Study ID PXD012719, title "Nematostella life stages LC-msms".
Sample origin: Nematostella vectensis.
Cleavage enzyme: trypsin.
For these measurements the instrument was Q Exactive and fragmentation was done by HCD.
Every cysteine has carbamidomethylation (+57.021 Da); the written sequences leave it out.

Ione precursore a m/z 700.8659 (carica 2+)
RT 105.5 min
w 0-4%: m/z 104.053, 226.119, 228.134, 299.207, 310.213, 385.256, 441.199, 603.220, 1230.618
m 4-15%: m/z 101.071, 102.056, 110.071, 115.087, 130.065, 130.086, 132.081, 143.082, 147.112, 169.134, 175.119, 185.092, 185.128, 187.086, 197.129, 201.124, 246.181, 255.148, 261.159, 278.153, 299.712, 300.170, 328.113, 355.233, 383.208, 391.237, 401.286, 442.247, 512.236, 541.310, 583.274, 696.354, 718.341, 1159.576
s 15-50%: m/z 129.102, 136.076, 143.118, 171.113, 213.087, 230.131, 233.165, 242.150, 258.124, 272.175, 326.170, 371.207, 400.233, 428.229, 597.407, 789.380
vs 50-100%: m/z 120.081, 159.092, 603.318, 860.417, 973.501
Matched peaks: y1 +K = 147.112; y2 +M = 278.153; y3 +I = 391.237; y5 +PD = 603.318; y6 +D = 718.341; y7 +A = 789.380; y8 +A = 860.417; y9 +L = 973.501; y10 +W = 1159.576; y11 +A = 1230.618; b2 +AV = 171.113; b3 +A = 242.150; b4 +W = 428.229; b5 +L = 541.310; y1-H2O = 129.102; y1-NH3 = 130.086; a2 = 143.118; a4 = 400.233; internal AA-CO = 115.087; internal AA = 143.082; internal DP-CO = 185.092; internal LA = 185.128; internal DP = 213.087; internal AW-CO = 230.131; internal AW = 258.124; internal WL-CO = 272.175; internal WL = 300.170; internal PDI = 326.170; internal DPD = 328.113; internal AWL = 371.207; internal DPDI = 441.199; internal AWLA = 442.247; imm M = 104.053; imm W = 159.092
Best candidate: AVAWLAADPDIMK
Assignment confidence: almost certain
Chemical formula: C64H101N15O18S
Error: +0.2 ppm
Share of listed intensity explained: 73%
Bond coverage: 10 of 12
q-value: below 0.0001
Source protein: Dehydrogenase/reductase SDR family member 1 (NEMVEDRAFT_v1g172704, A7SP30)
Position in protein: 235-247
Observed mass: 1399.717 Da
Order not shown by the fragments: A1-V2, P9-D10